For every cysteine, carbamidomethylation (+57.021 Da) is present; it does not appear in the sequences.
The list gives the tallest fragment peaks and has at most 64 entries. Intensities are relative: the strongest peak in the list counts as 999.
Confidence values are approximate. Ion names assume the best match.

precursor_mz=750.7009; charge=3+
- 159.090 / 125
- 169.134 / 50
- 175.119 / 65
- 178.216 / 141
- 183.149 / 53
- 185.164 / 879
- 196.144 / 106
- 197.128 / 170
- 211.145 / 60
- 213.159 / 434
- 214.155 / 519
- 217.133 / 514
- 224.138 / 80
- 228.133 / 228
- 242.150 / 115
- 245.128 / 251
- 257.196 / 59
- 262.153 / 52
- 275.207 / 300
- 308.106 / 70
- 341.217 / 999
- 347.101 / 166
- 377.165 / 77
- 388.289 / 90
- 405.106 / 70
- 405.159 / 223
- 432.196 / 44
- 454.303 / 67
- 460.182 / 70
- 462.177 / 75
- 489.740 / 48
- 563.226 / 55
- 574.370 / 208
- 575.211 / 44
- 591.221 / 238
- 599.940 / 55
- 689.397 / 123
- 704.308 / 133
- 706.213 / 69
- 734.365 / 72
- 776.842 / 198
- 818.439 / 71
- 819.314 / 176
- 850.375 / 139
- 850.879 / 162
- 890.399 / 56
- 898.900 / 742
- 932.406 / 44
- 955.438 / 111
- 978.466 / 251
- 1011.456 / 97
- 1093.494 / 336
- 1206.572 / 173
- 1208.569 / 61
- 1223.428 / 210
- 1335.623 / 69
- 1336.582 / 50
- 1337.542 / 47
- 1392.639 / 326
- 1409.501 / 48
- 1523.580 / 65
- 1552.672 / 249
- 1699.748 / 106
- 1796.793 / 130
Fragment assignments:
| m/z | ion |
|---|---|
| 341.217 | b3 |
| 185.164 | a2 |
| 898.900 | y14^2 |
| 214.155 | int. QI-CO |
| 217.133 | int. PF-CO |
| 213.159 | b2 |
| 1093.494 | y8 |
| 1392.639 | y11 |
| 275.207 | y2 |
| 978.466 | y7 |
| 245.128 | int. PF |
| 1552.672 | y12 |
| 591.221 | int. PFCGE |
| 228.133 | int. VQ |
| 405.159 | int. PFC |
| 574.370 | y4 |
| 776.842 | y12^2 |
| 1206.572 | y9 |
| 347.101 | int. CGE |
| 850.879 | y13^2 M+1 |
| 850.375 | y13^2 |
| 704.308 | int. PFCGEI |
| 1796.793 | y14 |
| 159.090 | imm W |
| 689.397 | y5 |
| 242.150 | int. QI |
| 955.438 | y15^2 |
| 1699.748 | y13 |
| 388.289 | y3 |
| 462.177 | int. PFCG |
| 818.439 | y6 |
| 308.106 | int. FC |
| 460.182 | int. CGEI |
| 405.106 | int. DCE |
| 1335.623 | y10 |
| 454.303 | b4 |
| 211.145 | int. IP |
| 257.196 | y2-H2O |
| 183.149 | int. IP-CO |
| 489.740 | y7^2 |
Best hit: IVQIPFCGEIDCEDWIKK (very strong)
Modifications: only the fixed ones
Chemical formula: C101H156N24O30S2
Calculated mass: 2249.0861 Da
Protein match: Bifunctional glutamate/proline--tRNA ligase (EPRS1, P07814)
Residues: 1442-1459
Precursor neutral mass: 2249.081 Da

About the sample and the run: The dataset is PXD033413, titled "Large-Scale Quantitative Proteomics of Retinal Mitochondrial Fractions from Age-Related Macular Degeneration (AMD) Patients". The sample comes from Homo sapiens. The protease here was trypsin. Source instrument: Orbitrap Fusion Lumos.